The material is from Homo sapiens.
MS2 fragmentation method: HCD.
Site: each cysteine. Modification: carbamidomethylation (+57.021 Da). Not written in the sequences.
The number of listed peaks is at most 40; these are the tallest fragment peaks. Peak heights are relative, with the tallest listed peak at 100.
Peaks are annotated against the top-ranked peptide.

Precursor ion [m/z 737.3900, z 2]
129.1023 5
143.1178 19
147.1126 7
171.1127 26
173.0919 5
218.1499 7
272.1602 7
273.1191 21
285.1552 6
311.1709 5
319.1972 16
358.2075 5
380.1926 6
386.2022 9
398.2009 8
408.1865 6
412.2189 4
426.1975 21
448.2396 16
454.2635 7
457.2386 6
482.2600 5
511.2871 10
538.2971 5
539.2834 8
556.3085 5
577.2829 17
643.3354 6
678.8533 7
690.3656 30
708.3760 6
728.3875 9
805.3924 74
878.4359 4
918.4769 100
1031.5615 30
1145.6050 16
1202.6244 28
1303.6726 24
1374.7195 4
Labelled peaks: y(1) +K = 147.1126, y(2) +A = 218.1499, y(3) +T = 319.1972, y(4) +E = 448.2396, y(5) +E = 577.2829, y(6) +L = 690.3656, y(7) +D = 805.3924, y(8) +L = 918.4769, y(9) +L = 1031.5615, y(10) +N = 1145.6050, y(11) +G = 1202.6244, y(12) +T = 1303.6726, y(13) +A = 1374.7195, b(2) +VA = 171.1127, b(3) +T = 272.1602, b(6) +GNL = 556.3085, y(1)-18 = 129.1023, y(12)-18^2 = 643.3354, y(13)-18^2 = 678.8533, b(4)-18 = 311.1709, b(5)-17 = 426.1975, b(6)-18 = 538.2971, b(6)-17 = 539.2834, a(2) = 143.1178, precursor-18^2 = 728.3875, int. AT = 173.0919, int. TGN = 273.1191, int. GNL = 285.1552, int. TGNL = 386.2022
ID: VATGNLLDLEETAK (confidence 0.99)
Formula: C63H108N16O24
Mass error: -4.6 ppm
Bonds covered: 13 of 13
Residues whose order the peaks leave open: none